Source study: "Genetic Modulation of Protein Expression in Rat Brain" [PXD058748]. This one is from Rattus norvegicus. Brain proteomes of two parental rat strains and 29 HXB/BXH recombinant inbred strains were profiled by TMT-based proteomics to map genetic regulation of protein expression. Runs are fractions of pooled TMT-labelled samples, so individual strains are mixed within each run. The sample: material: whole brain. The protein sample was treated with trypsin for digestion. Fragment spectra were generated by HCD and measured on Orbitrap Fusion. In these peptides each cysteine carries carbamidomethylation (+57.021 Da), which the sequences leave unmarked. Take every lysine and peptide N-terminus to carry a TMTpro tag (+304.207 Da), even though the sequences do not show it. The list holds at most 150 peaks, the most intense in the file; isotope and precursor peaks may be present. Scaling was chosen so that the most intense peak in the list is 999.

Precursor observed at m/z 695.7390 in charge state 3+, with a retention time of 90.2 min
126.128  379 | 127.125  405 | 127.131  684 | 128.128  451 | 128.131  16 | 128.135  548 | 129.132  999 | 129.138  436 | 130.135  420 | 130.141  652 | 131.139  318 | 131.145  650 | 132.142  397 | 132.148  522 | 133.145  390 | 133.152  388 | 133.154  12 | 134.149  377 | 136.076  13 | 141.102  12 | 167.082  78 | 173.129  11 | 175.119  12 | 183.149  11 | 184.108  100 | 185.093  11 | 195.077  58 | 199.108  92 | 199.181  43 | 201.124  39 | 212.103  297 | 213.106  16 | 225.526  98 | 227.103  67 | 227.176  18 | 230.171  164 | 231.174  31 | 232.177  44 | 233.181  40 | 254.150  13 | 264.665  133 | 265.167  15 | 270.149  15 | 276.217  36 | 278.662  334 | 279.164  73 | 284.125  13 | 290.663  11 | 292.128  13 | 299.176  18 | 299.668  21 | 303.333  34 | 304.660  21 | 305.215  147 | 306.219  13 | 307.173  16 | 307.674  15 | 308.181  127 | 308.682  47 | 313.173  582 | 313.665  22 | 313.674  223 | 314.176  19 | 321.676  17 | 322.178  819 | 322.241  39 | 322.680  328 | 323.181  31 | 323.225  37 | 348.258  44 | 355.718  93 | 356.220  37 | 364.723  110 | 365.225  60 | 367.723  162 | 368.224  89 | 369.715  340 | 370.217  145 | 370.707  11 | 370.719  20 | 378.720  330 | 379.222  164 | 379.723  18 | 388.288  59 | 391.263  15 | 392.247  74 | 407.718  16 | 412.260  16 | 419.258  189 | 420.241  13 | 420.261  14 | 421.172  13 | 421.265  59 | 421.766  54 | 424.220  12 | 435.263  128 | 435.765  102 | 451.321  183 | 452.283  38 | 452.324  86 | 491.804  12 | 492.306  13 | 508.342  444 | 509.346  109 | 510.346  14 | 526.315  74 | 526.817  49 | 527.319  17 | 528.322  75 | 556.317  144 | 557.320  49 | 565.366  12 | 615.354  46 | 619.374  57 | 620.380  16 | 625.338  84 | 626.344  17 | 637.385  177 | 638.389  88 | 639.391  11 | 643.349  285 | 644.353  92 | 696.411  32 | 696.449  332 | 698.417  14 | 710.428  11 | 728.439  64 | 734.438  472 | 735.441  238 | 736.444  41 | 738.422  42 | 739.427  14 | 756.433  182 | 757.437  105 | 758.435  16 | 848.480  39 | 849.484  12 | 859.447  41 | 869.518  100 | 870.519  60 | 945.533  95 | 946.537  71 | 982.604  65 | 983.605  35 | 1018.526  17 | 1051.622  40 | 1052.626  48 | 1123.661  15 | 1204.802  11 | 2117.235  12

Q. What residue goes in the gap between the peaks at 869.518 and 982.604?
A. The step is 113.086; leucine or isoleucine (L/I) has residue mass 113.084 and matches it.

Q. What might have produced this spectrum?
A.
1. NHSIILSAPNPEGK: very strong

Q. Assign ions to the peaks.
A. 129.13 -> tag reporter, 322.18 -> b3(2+), 127.13 -> tag reporter, 130.14 -> tag reporter, 131.15 -> tag reporter, 313.17 -> b3-H2O(2+), 128.14 -> tag reporter, 132.15 -> tag reporter, 734.44 -> y4, 128.13 -> tag reporter, 508.34 -> y2, 129.14 -> tag reporter, 130.14 -> tag reporter, 127.13 -> tag reporter, 132.14 -> tag reporter, 133.15 -> tag reporter, 133.15 -> tag reporter, 126.13 -> tag reporter, 134.15 -> tag reporter, 369.72 -> b4-H2O(2+), 278.66 -> b2(2+), 378.72 -> b4(2+), 322.68 -> b3(2+) iso1, 131.14 -> tag reporter, 212.10 -> int(PN), 643.35 -> b3, 735.44 -> y4 iso1, 313.67 -> b3-H2O(2+) iso1, 419.26 -> b1, 451.32 -> y1, 756.43 -> b4, 637.39 -> y3, 379.22 -> b4(2+) iso1, 367.72 -> y4(2+), 305.22 -> whole tag, 370.22 -> b4-H2O(2+) iso1, 556.32 -> b2, 435.26 -> b5(2+), 509.35 -> y2 iso1, 757.44 -> b4 iso1, 435.77 -> b5(2+) iso1, 184.11 -> int(PN-CO), 869.52 -> b5, 945.53 -> y6, 644.35 -> b3 iso1, 199.11 -> int(PE-CO), 368.22 -> y4(2+) iso1, 638.39 -> y3 iso1, 452.32 -> y1 iso1, 625.34 -> b3-H2O, 528.32 -> a2, 526.32 -> b7-H2O(2+), 279.16 -> b2(2+) iso1, 946.54 -> y6 iso1, 227.10 -> int(PE), 982.60 -> b6, 728.44 -> a4, 870.52 -> b5 iso1, 619.37 -> y3-H2O, 526.82 -> b7-H2O(2+) iso1, 557.32 -> b2 iso1, 1052.63 -> b7-H2O iso1, 615.35 -> a3, 199.18 -> int(II-CO), 738.42 -> b4-H2O, 736.44 -> y4 iso2, 1051.62 -> b7-H2O, 201.12 -> int(SI), 848.48 -> y5, 983.61 -> b6 iso1, 323.18 -> b3(2+) iso2, 313.67 -> b3-NH3(2+), 370.72 -> b4-H2O(2+) iso2, 314.18 -> b3-H2O(2+) iso2, 227.18 -> int(II), 379.72 -> b4(2+) iso2, 527.32 -> b7-H2O(2+) iso2, 626.34 -> b3-H2O iso1, 213.11 -> int(PN) iso1, 758.44 -> b4 iso2, 128.13 -> tag reporter, 620.38 -> y3-H2O iso1, 391.26 -> a1, 270.15 -> b2-NH3(2+), 420.26 -> b1 iso1, 739.43 -> b4-H2O iso1, 510.35 -> y2 iso2, 284.13 -> int(PEG), 492.31 -> b6(2+) iso1, 306.22 -> whole tag iso1, 133.15 -> tag reporter, 849.48 -> y5 iso1, 491.80 -> b6(2+), 639.39 -> y3 iso2, 173.13 -> int(SI-CO)

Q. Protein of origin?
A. Syntaxin-2 (Stx2, P50279), residues 58 to 71.

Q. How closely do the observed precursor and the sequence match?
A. With a calculated m/z of 695.7365, the error comes to +3.7 ppm.